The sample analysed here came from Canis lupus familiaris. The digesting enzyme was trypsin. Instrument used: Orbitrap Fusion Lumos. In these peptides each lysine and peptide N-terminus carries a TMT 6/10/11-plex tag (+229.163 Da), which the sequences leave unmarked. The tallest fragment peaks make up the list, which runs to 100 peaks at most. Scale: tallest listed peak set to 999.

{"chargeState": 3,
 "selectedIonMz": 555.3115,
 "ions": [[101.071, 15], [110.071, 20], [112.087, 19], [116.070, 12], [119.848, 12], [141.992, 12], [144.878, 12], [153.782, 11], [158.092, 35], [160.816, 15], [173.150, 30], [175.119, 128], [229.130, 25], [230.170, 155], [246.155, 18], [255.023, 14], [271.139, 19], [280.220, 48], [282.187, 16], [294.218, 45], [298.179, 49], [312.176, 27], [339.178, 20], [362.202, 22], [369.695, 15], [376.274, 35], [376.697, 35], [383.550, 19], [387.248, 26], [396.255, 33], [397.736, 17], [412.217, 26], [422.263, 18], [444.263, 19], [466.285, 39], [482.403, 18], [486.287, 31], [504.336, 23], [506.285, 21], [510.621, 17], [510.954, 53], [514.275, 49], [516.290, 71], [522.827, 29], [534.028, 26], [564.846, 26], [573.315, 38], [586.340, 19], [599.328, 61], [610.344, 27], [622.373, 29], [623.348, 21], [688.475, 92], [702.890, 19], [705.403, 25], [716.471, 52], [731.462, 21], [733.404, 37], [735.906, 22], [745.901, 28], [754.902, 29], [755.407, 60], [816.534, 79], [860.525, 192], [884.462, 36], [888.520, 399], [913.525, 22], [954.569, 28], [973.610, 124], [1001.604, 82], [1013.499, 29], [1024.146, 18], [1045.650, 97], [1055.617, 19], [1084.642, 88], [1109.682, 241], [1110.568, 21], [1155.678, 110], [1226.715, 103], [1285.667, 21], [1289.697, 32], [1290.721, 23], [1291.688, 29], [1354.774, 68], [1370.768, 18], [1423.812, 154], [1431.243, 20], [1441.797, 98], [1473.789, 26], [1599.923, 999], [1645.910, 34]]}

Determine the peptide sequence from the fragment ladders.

Since the precursor at m/z 555.3115 has charge 3+, its neutral mass is 1662.913 Da.

Beginning at water plus a proton (19.018), read the y ions from the C-terminus:
y1 175.119: +156.101 = R
y2 246.155: +71.036 = A
y? 516.290: +270.135 = possibly N + R
Remainder from the last y ion to MH+: 1147.63 = an unassigned stretch

In the b series, reading runs from the N-terminus and begins at a proton (1.007):
b2 716.471: +715.464 = possibly E + K(+229.16), after taking off the terminal +229.16
b4 888.520: +172.049 = possibly D + G
b5 1001.604: +113.084 = L/I
b? 1290.721: +289.117 = an unassigned stretch
From the final b ion to the full peptide (MH+, water subtracted): 355.19 = an unassigned stretch

b 1001.604 plus y 516.290 differs from the neutral mass plus two protons by 147.03 = M(+15.99)
b 1290.721 plus y 516.290 differs from the neutral mass plus two protons by 142.08 = maybe A + A
b 1290.721 plus y 246.155 differs from the neutral mass plus two protons by 128.05 = Q

Reading, N- to C-terminus: (715.464 Da)(172.049 Da)LM(ox)(142.08 Da)QAR (unresolved stretches are given as masses). Each L may be isoleucine.

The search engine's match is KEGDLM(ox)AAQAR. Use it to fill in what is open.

- (tmt)-K(tmt)E: calculated 715.463, observed 715.464
- GD: calculated 172.048, observed 172.049
- AA: calculated 142.074, observed 142.08
Whole peptide: calculated 1662.913 Da, measured 1662.913.

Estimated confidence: very strong
Assignments: 101.07 (immonium Q), 112.09 (immonium R-NH3), 158.09 (y(1)-NH3), 175.12 (y(1)), 229.13 (y(2)-NH3), 230.17 (intact tag), 246.16 (y(2)), 294.22 (b(1)^2), 387.25 (b(3)^2), 516.29 (y(5)), 599.33 (y(6)-CH4SO), 610.34 (b(7)^2), 688.48 (a(2)), 716.47 (b(2)), 860.53 (a(4)), 884.46 (y(9)-CH4SO), 888.52 (b(4)), 973.61 (a(5)), 1001.60 (b(5)), 1013.50 (y(10)-CH4SO), 1084.64 (b(6)-CH4SO), 1155.68 (b(7)-CH4SO), 1226.72 (b(8)-CH4SO), 1290.72 (b(8)), 1354.77 (b(9)-CH4SO)